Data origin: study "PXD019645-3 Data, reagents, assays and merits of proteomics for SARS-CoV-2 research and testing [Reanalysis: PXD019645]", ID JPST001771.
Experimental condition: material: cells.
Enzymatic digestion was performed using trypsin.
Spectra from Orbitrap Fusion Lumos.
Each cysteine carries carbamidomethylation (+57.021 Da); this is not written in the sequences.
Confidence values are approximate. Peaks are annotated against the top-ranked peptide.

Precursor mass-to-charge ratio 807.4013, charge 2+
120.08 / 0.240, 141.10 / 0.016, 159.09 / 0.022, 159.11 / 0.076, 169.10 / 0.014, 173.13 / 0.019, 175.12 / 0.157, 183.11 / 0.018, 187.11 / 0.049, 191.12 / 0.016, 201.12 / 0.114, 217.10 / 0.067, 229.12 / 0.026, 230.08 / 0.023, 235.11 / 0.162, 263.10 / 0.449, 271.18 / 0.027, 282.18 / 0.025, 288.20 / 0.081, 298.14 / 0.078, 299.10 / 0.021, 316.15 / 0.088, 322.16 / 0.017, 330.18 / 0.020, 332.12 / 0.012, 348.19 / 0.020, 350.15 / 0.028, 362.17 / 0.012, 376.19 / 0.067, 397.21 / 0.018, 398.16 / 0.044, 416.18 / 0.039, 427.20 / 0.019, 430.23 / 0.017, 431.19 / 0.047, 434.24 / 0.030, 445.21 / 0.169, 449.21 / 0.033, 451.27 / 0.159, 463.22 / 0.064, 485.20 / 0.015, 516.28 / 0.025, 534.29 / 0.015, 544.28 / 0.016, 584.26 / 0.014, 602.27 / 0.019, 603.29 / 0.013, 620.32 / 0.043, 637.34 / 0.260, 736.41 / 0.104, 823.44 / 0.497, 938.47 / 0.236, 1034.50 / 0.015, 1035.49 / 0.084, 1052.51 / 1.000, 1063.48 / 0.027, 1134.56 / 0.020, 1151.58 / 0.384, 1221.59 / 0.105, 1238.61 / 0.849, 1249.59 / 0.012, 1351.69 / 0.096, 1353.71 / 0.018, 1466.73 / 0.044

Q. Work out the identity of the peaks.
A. 175.12 is y1 | 288.20 is y2 | 451.27 is y3 | 637.34 is y4 | 736.41 is y5 | 823.44 is y6 | 938.47 is y7 | 1052.51 is y8 | 1151.58 is y9 | 1238.61 is y10 | 1351.69 is y11 | 1466.73 is y12 | 263.10 is b2 | 376.19 is b3 | 463.22 is b4 | 271.18 is y2-NH3 | 434.24 is y3-NH3 | 620.32 is y4-NH3 | 1034.50 is y8-H2O | 1035.49 is y8-NH3 | 1134.56 is y9-NH3 | 1221.59 is y10-NH3 | 445.21 is b4-H2O | 544.28 is b5-H2O | 235.11 is a2 | 348.19 is a3 | 159.11 is int SV-CO | 169.10 is int SV-H2O | 173.13 is int IS-CO | 183.11 is int IS-H2O | 187.11 is int SV | 201.12 is int IS | 229.12 is int DI | 230.08 is int ND | 298.14 is int DIS-H2O | 316.15 is int DIS | 322.16 is int WY-CO | 350.15 is int WY | 416.18 is int SVND | 120.08 is F immonium | 159.09 is W immonium

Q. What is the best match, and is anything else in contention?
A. {"FDISVNDSVWYLR": 0.99}